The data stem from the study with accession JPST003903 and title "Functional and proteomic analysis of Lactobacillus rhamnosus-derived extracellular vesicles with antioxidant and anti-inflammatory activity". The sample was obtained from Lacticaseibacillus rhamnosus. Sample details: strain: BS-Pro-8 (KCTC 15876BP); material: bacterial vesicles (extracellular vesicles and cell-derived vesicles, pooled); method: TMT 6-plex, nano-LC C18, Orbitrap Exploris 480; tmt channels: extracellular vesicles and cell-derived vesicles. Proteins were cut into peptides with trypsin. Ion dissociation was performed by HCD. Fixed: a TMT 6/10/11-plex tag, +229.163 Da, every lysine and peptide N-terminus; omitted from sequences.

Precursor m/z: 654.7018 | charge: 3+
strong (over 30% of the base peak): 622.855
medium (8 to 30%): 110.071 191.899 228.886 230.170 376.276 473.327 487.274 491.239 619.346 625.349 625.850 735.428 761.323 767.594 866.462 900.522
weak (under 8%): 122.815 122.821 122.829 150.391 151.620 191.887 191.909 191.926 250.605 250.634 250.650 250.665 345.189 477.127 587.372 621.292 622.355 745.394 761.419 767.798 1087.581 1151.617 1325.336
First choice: TYAGIMITASHNPK (prob. 0.90)
PTMs: only the fixed ones | Error: +1.3 ppm | Matched intensity: 21% | Cleavages seen: 6 of 13 | Precursor neutral mass: 1961.084 Da
Explained peaks:
- 110.071: Imm-H
- 230.170: cleaved tag
- 376.276: y1+
- 473.327: y2+
- 587.372: y3+
- 735.428: b5+
- 745.394: b12++
- 866.462: b6+
- 1151.617: b9+